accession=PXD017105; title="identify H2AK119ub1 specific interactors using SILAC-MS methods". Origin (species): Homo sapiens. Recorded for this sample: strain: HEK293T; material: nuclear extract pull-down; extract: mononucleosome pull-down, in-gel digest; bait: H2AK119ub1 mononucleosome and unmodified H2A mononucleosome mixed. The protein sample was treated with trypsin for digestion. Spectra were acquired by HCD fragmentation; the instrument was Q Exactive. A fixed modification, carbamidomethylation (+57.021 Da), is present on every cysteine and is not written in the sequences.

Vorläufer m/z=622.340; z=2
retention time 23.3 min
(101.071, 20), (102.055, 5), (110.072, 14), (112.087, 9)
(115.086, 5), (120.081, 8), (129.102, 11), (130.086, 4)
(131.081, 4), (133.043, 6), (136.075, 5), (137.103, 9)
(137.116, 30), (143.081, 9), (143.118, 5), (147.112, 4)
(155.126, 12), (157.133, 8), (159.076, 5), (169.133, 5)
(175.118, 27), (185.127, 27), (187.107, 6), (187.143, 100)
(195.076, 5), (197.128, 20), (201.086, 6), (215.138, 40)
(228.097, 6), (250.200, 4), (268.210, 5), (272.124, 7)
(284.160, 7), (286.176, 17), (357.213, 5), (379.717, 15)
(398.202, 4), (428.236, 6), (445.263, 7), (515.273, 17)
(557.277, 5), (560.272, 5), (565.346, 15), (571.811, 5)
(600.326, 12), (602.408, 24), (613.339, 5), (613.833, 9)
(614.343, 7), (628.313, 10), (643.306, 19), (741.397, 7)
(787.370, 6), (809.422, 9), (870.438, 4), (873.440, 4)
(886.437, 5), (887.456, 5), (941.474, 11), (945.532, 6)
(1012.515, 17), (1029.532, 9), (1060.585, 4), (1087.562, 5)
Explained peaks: 187.143 a2, 215.138 b2, 175.118 y1, 185.127 int(IA), 197.128 b2-H2O, 515.273 y9 2+, 286.176 b3, 1012.515 y9-NH3, 379.717 y6 2+, 941.474 y8-NH3, 628.313 y5-NH3, 112.087 immonium R-NH3, 1029.532 y9, 613.833 p-NH3 2+, 143.081 int(AA), 157.133 int(IA-CO), 445.263 y3, 741.397 y6-NH3, 272.124 int(AAE), 428.236 y3-NH3, 201.086 int(AE), 887.456 y7, 571.811 y10 2+, 557.277 y4-NH3, 115.086 int(AA-CO), 613.339 p-H2O 2+, 102.055 immonium E, 357.213 b4, 870.438 y7-NH3
Best candidate: TIAAELAENRR
Confidence in the match: 0.99
Not ruled out: n/a
Modified residues: none
Molecular formula: C51H90N18O18
Share of listed intensity explained: 58%
Protein match: Myb/SANT-like DNA-binding domain-containing protein 7 (MSANTD7, A0A1W2PQ72)
Residues: 279-289
Protein's organism: Homo sapiens
Precursor neutral mass: 1242.665 Da
Residues the ladder does not order: L6-E8, N9-R10